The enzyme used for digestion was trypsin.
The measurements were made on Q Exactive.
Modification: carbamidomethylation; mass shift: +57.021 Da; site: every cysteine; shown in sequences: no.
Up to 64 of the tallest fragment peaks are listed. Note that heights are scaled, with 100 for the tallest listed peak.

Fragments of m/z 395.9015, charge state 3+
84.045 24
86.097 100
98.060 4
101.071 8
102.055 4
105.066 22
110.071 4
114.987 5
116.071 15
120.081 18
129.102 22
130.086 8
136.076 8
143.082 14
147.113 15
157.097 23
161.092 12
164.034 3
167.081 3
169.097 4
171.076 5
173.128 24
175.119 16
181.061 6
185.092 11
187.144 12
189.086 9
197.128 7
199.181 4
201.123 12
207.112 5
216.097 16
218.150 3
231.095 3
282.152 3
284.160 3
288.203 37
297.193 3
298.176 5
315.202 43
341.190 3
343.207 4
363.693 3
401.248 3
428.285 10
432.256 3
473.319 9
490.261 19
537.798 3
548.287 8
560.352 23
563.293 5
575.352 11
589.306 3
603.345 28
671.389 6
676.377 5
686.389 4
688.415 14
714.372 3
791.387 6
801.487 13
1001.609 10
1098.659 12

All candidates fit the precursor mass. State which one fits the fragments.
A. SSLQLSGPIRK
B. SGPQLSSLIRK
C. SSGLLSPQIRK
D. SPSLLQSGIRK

The answer is SPSLLQSGIRK, option D. Matched b and y ion counts: 2 for A, 2 for B, 2 for C and 9 for D.

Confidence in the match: almost certain, 98%
Matched peaks: 86.097 immonium L/I; 84.045 immonium Q-NH3; 157.097 a2; 560.352 y5; 129.102 y1-H2O; 147.113 y1; 688.415 y6; 801.487 y7; 1098.659 y10; 185.092 b2; 1001.609 y9; 473.319 y4; 101.071 immonium Q; 130.086 y1-NH3; 671.389 y6-NH3; 298.176 int(PSL); 401.248 y7²⁺; 167.081 b2-H2O